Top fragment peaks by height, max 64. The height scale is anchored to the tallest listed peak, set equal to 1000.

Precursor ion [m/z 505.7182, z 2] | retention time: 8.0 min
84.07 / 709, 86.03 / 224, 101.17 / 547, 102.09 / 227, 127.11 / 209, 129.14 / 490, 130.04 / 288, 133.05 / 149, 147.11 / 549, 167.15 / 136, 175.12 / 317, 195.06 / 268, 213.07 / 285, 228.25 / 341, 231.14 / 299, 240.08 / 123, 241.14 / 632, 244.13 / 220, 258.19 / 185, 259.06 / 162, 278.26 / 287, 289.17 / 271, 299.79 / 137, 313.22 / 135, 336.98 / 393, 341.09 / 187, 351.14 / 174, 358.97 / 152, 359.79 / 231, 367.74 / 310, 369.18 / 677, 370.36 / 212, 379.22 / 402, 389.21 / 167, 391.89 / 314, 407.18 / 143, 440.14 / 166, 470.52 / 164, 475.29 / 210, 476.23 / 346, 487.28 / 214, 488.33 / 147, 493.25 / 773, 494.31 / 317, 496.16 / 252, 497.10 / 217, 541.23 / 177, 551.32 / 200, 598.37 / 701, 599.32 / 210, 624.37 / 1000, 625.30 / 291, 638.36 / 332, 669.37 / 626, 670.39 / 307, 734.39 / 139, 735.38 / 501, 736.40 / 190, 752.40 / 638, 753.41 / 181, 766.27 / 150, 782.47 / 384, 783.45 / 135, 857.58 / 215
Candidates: {"EEQMNTMK": "high"}
Mods: none; Formula: C39H67N11O16S2; Calculated mass: 1009.4209 Da; Precursor error: +1.0 ppm; Backbone bonds with an ion: 6 of 7; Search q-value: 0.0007; Organism: Homo sapiens; Measured neutral mass: 1009.422 Da
Peak annotations:
- 129.14: y_1-H2O
- 147.11: y_1
- 231.14: a_2
- 241.14: b_2-H2O
- 278.26: y_2
- 369.18: b_3-H2O
- 370.36: b_3-H2O isotope
- 379.22: y_3
- 475.29: y_4-H2O
- 493.25: y_4
- 494.31: y_4 isotope
- 624.37: y_5
- 625.30: y_5 isotope
- 734.39: y_6-H2O
- 752.40: y_6
- 753.41: y_6 isotope

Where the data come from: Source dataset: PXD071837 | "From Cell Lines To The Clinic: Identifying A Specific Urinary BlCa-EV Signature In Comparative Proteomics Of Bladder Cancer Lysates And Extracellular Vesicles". The origin of the sample is Homo sapiens. Digestion was done with trypsin. The spectra come from Orbitrap Eclipse, and fragmentation was by HCD. Low-resolution MS/MS; allow 0.5 m/z on fragment masses.